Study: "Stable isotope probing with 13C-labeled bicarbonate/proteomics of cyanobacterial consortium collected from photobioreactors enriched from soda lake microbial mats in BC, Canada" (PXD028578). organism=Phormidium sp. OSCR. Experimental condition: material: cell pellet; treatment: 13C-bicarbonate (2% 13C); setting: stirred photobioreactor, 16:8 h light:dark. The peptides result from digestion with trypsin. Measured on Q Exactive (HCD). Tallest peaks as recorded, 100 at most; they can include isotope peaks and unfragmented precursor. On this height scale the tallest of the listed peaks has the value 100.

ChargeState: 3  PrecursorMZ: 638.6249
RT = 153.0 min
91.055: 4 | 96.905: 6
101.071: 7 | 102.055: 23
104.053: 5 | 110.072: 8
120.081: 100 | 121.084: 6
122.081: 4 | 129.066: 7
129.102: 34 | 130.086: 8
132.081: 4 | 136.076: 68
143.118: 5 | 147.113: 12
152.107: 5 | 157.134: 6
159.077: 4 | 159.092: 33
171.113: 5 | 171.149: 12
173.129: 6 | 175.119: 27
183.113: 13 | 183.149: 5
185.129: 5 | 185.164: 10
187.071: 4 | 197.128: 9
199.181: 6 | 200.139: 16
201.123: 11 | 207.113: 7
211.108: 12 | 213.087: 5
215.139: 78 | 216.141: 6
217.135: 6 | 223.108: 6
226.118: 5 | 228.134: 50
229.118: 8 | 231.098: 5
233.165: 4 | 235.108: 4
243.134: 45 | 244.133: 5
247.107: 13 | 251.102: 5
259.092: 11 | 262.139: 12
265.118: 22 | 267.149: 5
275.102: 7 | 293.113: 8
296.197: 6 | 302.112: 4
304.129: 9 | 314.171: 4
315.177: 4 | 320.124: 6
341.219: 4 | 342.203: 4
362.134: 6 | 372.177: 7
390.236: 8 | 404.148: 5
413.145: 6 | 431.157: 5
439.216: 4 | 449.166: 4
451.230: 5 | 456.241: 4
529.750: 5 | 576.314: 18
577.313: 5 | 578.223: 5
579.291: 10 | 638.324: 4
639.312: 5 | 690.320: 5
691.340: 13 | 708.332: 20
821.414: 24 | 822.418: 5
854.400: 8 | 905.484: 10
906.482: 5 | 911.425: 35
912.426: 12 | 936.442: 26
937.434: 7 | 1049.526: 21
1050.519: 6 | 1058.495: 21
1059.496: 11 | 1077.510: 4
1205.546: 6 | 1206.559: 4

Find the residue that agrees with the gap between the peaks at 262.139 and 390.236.
The observed gap, 128.097, agrees with the residue mass of lysine (K), 128.095.

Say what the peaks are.
102.055: imm. E, 120.081: imm. F, 121.084: imm. F 13C, 129.102: y1-H2O, 130.086: y1-NH3, 136.076: imm. Y, 147.113: y1, 159.092: imm. W, 207.113: internal SF-CO, 215.139: a2, 216.141: a2 13C, 223.108: internal YS-CO, 231.098: internal EE-CO, 235.108: internal SF, 243.134: b2, 251.102: internal YS, 259.092: internal EE, 262.139: y2, 265.118: internal EY-CO, 275.102: internal EY-H2O, 293.113: internal EY, 302.112: internal DW, 372.177: b3, 390.236: y3, 529.750: y8++, 576.314: y4, 577.313: y4 13C, 690.320: y11++, 691.340: y5, 854.400: y6, 911.425: y7, 912.426: y7 13C, 1058.495: y8, 1059.496: y8 13C

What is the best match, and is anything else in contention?
LEEYSSFFGYDWKDK - 99%

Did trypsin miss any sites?
No cut occurred after K13, so the count is 1.

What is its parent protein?
Photosystem II CP43 reaction center protein (psbC, K9VD37, Phormidium nigroviride), residues 126 to 140; it is shared, with other genes numbering 1.

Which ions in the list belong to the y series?
y1, y2, y3, y4, y5, y6, y7, y8 and y11.